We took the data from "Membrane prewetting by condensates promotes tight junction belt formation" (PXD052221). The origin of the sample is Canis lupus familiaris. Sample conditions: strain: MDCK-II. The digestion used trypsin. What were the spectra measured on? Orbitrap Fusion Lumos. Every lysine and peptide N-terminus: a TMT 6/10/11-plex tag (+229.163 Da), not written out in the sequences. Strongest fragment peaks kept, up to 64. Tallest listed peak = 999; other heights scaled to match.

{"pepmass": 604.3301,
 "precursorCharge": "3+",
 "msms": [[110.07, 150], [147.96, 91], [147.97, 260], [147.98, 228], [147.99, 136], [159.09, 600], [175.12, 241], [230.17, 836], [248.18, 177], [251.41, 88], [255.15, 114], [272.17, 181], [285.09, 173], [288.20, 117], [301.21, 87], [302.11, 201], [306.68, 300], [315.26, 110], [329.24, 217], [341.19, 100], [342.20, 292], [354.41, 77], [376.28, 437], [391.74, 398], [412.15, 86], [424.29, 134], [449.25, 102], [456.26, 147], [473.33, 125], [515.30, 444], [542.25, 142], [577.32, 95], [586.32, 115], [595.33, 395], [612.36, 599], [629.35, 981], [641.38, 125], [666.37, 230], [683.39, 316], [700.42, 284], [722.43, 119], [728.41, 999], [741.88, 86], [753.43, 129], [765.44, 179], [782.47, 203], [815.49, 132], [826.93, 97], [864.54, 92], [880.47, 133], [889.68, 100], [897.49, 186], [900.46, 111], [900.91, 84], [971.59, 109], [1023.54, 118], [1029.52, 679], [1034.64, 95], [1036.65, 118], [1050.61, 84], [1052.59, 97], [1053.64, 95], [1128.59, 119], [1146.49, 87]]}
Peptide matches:
1. VGENVWDVAPSRPR	99%
Mods: only the fixed ones
Chemical formula: C77[13C]4H128N23[15N]O23
Theoretical neutral mass: 1809.9689 Da
Precursor mass error: -0.2 ppm
Matched intensity: 66%
Bond coverage: 10 of 13
Observed mass: 1809.968 Da
Stretches of unproven order: G2-E3, P10-R12
Annotated peaks: 159.09 = immonium W, 175.12 = y1, 230.17 = tag ion, 255.15 = y2-NH3, 272.17 = y2, 302.11 = WD internal, 306.68 = y5 2+, 329.24 = b1, 341.19 = PSR internal, 342.20 = y6 2+, 391.74 = y7 2+, 449.25 = y8 2+, 515.30 = b3, 595.33 = y5-NH3, 612.36 = y5, 629.35 = b4, 666.37 = y6-NH3, 683.39 = y6, 700.42 = a5, 728.41 = b5, 741.88 = y13 2+, 765.44 = y7-NH3, 782.47 = y7, 880.47 = y8-NH3, 897.49 = y8, 1029.52 = b7, 1128.59 = b8